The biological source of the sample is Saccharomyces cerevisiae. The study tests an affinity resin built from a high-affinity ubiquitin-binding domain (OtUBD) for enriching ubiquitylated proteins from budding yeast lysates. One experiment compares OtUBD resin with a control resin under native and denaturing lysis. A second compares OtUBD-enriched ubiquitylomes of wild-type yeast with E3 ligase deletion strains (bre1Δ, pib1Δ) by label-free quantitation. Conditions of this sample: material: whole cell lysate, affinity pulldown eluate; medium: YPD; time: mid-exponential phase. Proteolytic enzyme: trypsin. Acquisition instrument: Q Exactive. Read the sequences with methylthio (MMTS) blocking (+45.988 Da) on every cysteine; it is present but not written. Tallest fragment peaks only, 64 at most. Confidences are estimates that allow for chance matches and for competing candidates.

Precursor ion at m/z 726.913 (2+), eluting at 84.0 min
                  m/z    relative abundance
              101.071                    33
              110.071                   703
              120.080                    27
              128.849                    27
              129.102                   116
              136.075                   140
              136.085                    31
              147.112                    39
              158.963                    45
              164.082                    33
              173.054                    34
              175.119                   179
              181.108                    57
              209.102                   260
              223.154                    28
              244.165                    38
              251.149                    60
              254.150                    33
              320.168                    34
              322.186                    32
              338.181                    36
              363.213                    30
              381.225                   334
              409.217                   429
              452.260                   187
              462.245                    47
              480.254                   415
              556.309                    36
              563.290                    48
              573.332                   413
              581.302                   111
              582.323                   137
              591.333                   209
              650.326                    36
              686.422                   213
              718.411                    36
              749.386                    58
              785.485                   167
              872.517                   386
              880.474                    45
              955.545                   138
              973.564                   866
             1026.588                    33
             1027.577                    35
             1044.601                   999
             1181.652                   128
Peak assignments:
  110.071 imm(H)
  175.119 y1
  181.108 int(HA-CO)
  209.102 int(HA)
  223.154 int(LH-CO)
  244.165 a3
  251.149 int(LH)
  254.150 b3-H2O
  320.168 int(SLH-H2O)
  322.186 int(LHA)
  338.181 int(SLH)
  381.225 a4
  409.217 b4
  452.260 a5
  462.245 b5-H2O
  480.254 b5
  556.309 y5-NH3
  563.290 b6-H2O
  573.332 y5
  581.302 b6
  582.323 y11-H2O^2
  591.333 y11^2
  650.326 b7-H2O
  686.422 y6
  749.386 b8-H2O
  785.485 y7
  872.517 y8
  955.545 y9-H2O
  973.564 y9
  1026.588 y10-H2O
  1027.577 y10-NH3
  1044.601 y10
  1181.652 y11
Putative IDs:
1. ASLHATSVLPSTIR - 99%
Mods: none
Theoretical neutral mass: 1451.8096 Da
Share of listed intensity explained: 92%
Bonds covered: 8 of 13
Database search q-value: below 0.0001
Organism: Saccharomyces cerevisiae
Measured neutral mass: 1451.811 Da